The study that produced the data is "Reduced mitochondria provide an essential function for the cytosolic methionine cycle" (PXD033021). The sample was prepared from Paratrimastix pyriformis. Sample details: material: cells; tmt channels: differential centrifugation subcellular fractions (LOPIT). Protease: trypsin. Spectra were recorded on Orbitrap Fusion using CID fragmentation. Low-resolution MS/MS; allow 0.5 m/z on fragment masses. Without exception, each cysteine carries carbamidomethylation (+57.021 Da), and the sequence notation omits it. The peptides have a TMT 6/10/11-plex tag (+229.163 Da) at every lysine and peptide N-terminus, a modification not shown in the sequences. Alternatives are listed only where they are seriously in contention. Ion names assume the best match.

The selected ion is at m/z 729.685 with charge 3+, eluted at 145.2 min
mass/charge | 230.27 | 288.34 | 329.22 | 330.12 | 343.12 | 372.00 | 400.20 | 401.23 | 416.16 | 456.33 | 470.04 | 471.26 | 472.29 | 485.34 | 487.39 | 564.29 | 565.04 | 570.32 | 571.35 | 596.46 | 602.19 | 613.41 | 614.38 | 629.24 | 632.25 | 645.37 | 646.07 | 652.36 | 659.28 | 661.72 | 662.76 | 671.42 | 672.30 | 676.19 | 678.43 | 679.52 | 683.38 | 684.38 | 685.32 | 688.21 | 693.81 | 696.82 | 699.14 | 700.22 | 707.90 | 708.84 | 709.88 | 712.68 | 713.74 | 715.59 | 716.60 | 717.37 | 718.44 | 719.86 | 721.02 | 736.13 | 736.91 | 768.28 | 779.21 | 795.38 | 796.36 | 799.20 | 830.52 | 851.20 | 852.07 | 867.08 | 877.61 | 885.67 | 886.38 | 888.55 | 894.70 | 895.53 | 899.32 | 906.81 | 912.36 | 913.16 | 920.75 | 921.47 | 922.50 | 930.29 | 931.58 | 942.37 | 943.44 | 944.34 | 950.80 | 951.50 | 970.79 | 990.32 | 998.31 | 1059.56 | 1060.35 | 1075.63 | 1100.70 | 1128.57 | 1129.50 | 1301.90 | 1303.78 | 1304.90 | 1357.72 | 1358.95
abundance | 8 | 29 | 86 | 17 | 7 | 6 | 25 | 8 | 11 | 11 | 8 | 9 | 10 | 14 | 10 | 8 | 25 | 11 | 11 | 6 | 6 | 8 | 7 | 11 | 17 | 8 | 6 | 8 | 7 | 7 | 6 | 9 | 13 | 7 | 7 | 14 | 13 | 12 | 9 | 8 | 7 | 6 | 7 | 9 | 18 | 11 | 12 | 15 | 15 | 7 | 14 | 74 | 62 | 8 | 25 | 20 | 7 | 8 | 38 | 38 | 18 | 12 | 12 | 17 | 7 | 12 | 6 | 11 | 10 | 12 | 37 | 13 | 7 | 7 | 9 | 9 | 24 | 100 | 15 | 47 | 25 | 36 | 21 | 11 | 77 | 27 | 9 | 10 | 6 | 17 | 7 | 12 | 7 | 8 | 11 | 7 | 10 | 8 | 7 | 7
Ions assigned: [(329.22, "y3 +PGR"), (400.20, "y4 +A"), (487.39, "y5 +S"), (602.19, "y6 +D"), (717.37, "y7 +D"), (830.52, "y8 +I"), (416.16, "y8++"), (1059.56, "y10 +DN"), (696.82, "y12++ +FW"), (632.25, "b4"), (795.38, "b5 +Y"), (942.37, "b6 +F"), (1128.57, "b7 +W"), (1357.72, "b9 +DN"), (679.52, "b9++"), (736.13, "b10++ +I"), (851.20, "b12++ +DD"), (894.70, "b13++ +S"), (930.29, "b14++ +A"), (699.14, "y7-H2O"), (700.22, "y7-NH3"), (613.41, "b8-H2O++"), (401.23, "y4 13C"), (796.36, "b5 13C"), (943.44, "b6 13C")]
Peptide candidates:
1. TGMLYFWDNIDDSAPGR 99%
Modified residues: only the fixed ones
Formula: C95[13C]4H144N23[15N]O30S
Calculated mass: 2186.0305 Da
Explained intensity: 35%
Backbone bonds with an ion: 10 of 16
Measured neutral mass: 2186.033 Da
Residues whose order the peaks leave open: T1-L4, D8-N9, P15-R17